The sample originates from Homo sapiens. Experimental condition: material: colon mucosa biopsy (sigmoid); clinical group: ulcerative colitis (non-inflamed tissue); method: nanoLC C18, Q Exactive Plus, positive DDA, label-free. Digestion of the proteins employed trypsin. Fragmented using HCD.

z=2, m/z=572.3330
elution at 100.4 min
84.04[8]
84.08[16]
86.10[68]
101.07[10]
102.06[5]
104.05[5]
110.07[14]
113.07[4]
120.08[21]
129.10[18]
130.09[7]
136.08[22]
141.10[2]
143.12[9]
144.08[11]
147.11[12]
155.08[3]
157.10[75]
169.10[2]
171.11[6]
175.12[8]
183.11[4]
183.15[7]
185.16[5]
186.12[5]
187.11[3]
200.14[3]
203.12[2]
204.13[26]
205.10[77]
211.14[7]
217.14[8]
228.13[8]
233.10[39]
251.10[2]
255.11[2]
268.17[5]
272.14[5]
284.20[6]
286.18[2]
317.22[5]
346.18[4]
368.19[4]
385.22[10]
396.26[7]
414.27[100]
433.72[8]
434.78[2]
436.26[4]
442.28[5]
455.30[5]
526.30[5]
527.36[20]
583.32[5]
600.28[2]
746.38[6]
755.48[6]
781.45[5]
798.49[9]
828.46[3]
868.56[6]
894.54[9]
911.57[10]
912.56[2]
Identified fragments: imm(K-NH3) at 84.08; imm(L/I) at 86.10; imm(M) at 104.05; y1-H2O+ at 129.10; y1-NH3+ at 130.09; LG-CO internal at 143.12; y1+ at 147.11; LG internal at 171.11; IP-CO internal at 183.15; y2-H2O+ at 186.12; y2-NH3+ at 187.11; LN-CO internal at 200.14; y2+ at 204.13; a2+ at 205.10; IP internal at 211.14; LN internal at 228.13; b2+ at 233.10; PLG internal at 268.17; NR[+0.9840] internal at 272.14; y3+ at 317.22; b3+ at 346.18; LNR[+0.9840] internal at 385.22; y4-H2O+ at 396.26; y4+ at 414.27; y5+ at 527.36; b5-NH3+ at 600.28; y7-NH3+ at 781.45; y7+ at 798.49; y8-NH3+ at 894.54; y8+ at 911.57
Peptide call: TMLNR[+0.9840]IPLGK
Confidence in the match: 0.85
Could also be: TMLN[+0.9840]RIPLGK (0.10)
The peaks do not settle the modification site.
Monoisotopic mass: 1142.6482 Da; Share of listed intensity explained: 65%; Bonds covered: 7 of 9; Protein: L-xylulose reductase (DCXR, Q7Z4W1); Protein positions: 199-208; Organism: Homo sapiens; Neutral mass: 1142.651 Da; Residues whose order the peaks leave open: T1-M2, N4-R5